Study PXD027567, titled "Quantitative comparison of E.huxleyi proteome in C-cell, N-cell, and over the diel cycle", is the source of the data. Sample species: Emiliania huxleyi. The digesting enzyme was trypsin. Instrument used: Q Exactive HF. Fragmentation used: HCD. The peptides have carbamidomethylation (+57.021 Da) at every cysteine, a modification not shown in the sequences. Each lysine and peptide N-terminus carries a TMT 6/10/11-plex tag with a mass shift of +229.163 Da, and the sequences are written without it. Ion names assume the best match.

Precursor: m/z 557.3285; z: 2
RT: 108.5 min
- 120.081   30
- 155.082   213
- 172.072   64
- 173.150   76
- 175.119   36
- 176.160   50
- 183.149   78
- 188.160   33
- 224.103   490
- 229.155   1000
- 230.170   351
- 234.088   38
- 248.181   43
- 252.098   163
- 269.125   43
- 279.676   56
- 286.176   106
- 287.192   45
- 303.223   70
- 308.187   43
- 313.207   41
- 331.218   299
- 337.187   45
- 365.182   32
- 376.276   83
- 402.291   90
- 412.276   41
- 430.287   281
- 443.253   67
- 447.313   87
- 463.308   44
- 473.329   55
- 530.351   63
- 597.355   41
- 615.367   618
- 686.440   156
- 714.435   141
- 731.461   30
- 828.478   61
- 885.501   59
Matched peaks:
y2 229.155
b4 615.367
whole tag 230.170
b1 331.218
b2 430.287
int(GP) 155.082
a5 686.440
b5 714.435
y3 286.176
a2 402.291
a1 303.223
int(NG) 172.072
a3 530.351
b6 828.478
b7 885.501
int(NGP) 269.125
b2-18 412.276
b4-18 597.355
Putative peptide: TVQGVNGPL - 0.99
Monoisotopic mass: 1112.6393 Da
Error: +2.9 ppm
Matched intensity: 69%
Bond coverage: 6 of 8
Protein's organism: Emiliania huxleyi
Measured neutral mass: 1112.642 Da
Termini: one end was not made by the enzyme
Stretches of unproven order: Q3-G4, P8-L9